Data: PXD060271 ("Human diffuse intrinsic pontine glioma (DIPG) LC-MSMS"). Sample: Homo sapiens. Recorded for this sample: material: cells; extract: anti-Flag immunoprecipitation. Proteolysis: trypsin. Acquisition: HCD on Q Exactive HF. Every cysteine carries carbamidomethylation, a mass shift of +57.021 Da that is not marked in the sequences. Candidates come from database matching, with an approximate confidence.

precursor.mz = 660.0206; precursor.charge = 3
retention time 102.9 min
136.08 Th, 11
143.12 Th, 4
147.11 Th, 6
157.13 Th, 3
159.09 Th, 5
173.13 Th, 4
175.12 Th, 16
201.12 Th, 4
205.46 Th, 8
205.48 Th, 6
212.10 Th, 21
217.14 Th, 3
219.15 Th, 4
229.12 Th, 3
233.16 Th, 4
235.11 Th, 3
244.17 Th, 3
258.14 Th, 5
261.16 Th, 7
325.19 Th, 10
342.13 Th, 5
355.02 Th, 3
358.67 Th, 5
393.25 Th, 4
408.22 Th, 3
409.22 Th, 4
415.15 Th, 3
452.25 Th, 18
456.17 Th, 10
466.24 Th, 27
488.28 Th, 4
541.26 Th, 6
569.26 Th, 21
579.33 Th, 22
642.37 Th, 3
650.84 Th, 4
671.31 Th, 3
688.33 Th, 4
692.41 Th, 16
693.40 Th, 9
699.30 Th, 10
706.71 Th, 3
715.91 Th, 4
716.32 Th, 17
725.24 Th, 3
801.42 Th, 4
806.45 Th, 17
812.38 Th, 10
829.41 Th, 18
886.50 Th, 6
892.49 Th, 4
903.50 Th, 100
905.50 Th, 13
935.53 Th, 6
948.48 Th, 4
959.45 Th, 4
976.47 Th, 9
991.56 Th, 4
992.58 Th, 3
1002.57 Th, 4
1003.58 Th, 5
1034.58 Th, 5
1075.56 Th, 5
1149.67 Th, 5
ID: PDENIFLFVPNLIGYAR
Probability: 99%
Mods: none; Chemical formula: C94H140N22O25; Explained intensity: 73%; Source protein: CDP-diacylglycerol--inositol 3-phosphatidyltransferase (CDIPT, O14735); Precursor neutral mass: 1977.040 Da; Stretches of unproven order: P1-E3, Y15-A16
Peak identities: 136.08 imm. Y, 175.12 y1, 212.10 int PN, 233.16 int IF-CO, 235.11 int YA, 261.16 int IF, 325.19 int PNL, 342.13 b3, 408.22 int FLF, 409.22 y3, 452.25 y8(2+), 456.17 b4, 466.24 y4, 488.28 int NIFL, 541.26 a5, 569.26 b5, 579.33 y5, 688.33 a6, 692.41 y6, 699.30 b6-NH3, 716.32 b6, 801.42 a7, 806.45 y7, 812.38 b7-NH3, 829.41 b7, 903.50 y8, 948.48 a8, 959.45 b8-NH3, 976.47 b8, 1002.57 y9, 1003.58 y9 M+1